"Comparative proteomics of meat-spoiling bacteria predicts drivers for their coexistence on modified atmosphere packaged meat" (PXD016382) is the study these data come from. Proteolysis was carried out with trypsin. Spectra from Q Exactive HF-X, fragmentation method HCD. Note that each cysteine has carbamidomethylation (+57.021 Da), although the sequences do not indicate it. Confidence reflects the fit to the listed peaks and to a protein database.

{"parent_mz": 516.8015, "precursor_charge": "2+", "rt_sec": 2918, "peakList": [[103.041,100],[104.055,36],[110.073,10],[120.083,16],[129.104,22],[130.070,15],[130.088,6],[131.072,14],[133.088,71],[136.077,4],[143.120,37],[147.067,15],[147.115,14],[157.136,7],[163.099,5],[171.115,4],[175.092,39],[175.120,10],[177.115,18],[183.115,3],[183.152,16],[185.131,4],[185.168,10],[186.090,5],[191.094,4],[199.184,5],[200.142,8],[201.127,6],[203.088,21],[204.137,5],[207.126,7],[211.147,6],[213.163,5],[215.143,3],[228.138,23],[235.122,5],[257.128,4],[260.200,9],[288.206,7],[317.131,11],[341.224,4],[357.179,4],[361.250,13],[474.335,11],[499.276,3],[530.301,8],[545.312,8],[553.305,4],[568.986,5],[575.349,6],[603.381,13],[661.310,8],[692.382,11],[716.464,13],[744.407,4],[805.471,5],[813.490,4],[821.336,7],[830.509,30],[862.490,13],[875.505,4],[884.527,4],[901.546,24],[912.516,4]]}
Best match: MANLEITLK
Estimated confidence: 0.99
Chemical formula: C45H81N11O14S
Intensity explained: 33%
Fragment assignments: 175.092 a2, 104.055 imm M, 830.509 y7, 901.546 y8, 129.104 y1-H2O, 203.088 b2, 147.115 y1, 716.464 y6, 361.250 y3, 603.381 y5, 317.131 b3, 474.335 y4, 260.200 y2, 130.088 y1-NH3, 357.179 int. NLE, 813.490 y7-NH3, 884.527 y8-NH3